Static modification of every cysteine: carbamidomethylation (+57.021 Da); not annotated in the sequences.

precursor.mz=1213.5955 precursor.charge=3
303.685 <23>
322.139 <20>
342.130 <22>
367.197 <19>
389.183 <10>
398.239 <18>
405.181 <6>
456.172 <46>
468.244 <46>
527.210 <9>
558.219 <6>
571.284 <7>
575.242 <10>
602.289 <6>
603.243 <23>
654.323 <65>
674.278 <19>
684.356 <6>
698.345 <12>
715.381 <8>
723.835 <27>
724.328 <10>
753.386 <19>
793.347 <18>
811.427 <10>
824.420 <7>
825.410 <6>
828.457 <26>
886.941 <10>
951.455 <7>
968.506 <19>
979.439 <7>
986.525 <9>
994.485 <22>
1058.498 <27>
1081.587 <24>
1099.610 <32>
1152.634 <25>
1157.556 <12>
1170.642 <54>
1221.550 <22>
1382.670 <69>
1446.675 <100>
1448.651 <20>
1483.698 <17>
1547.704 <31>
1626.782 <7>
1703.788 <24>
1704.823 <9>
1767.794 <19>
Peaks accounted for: 367.20: y3; 468.24: y4; 654.32: y5; 753.39: y6; 824.42: y7; 1058.50: y9; 1221.55: y10; 1446.68: y12; 723.84: y12(2+); 1547.70: y13; 1767.79: y15; 398.24: b4; 715.38: b7; 828.46: b8; 986.53: b10; 1099.61: b11; 1170.64: b12; 1157.56: y10-CH4SO; 1382.67: y12-CH4SO; 1703.79: y15-CH4SO; 698.35: b7-NH3; 811.43: b8-NH3; 968.51: b10-H2O; 1081.59: b11-H2O; 1152.63: b12-H2O; 322.14: GYT internal; 342.13: PDE internal; 389.18: PQY internal; 405.18: SM[+15.9949]AV internal; 456.17: PDEN internal
Call: LGINPYGLGTIAPDENFVGYTPQYSM[+15.9949]AVWTGYK (confidence 0.90)
Mods: oxidation on M26
Error: +5.7 ppm
From protein: Penicillin-binding protein PBP1A (pbp1a, A0AAX1K0V0)
Position in protein: 605-637
Species: Streptococcus mutans
Neutral mass: 3637.765 Da
Residues the ladder does not order: L1-N4, P5-G7, G9-T10, P13-V18, G19-Y20, P22-Q23, S25-M26, G31-K33

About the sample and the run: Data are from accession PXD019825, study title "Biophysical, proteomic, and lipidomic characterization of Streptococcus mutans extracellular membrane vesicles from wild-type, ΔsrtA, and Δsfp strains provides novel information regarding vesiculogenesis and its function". The sample is from Streptococcus mutans serotype C. Experimental condition: material: cytoplasmic membrane; medium: Terleckyj defined medium; genotype: wild type. Digest: trypsin. What were the spectra measured on? Q Exactive HF.